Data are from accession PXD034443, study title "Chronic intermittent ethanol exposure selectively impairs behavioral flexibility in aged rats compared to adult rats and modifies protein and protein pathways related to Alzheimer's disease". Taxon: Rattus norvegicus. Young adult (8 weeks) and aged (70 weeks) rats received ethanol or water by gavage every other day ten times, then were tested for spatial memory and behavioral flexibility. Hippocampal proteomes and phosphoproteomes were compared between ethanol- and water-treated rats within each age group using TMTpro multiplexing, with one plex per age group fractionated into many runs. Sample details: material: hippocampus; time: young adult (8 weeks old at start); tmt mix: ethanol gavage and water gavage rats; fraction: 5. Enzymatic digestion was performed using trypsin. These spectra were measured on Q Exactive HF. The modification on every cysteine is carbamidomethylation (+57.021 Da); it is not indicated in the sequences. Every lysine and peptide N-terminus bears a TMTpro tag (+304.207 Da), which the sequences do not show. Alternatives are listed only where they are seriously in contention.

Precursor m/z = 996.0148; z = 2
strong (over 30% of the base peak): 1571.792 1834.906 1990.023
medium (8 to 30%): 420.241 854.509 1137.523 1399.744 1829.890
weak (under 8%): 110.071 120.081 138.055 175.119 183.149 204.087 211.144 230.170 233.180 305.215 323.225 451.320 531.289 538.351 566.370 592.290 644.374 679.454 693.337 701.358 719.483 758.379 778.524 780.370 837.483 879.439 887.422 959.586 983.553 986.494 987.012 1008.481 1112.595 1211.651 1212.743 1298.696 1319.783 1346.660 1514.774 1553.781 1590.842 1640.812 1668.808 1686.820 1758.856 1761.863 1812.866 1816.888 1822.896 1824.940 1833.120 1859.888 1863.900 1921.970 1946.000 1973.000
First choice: N(+0.98)GDTSVEEPLLNLER [99%]
Modifications: deamidation on N1
Molecular formula: C78[13C]7H140N20[15N]2O32
Precursor error: -1.5 ppm
Share of listed intensity explained: 40%
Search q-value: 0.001
Annotation: y1 = 175.119, internal PL-CO = 183.149, internal PL = 211.144, tag ion = 305.215, b1 = 420.241, y4 = 531.289, b3 = 592.290, y5 = 644.374, b4 = 693.337, b5 = 780.370, y7-NH3 = 837.483, y7 = 854.509, b6 = 879.439, y8 = 983.553, precursor-H2O²⁺ = 987.012, b7 = 1008.481, y9 = 1112.595, b8 = 1137.523, y11 = 1298.696, y12 = 1399.744, y13 = 1514.774, y14-H2O = 1553.781, y14 = 1571.792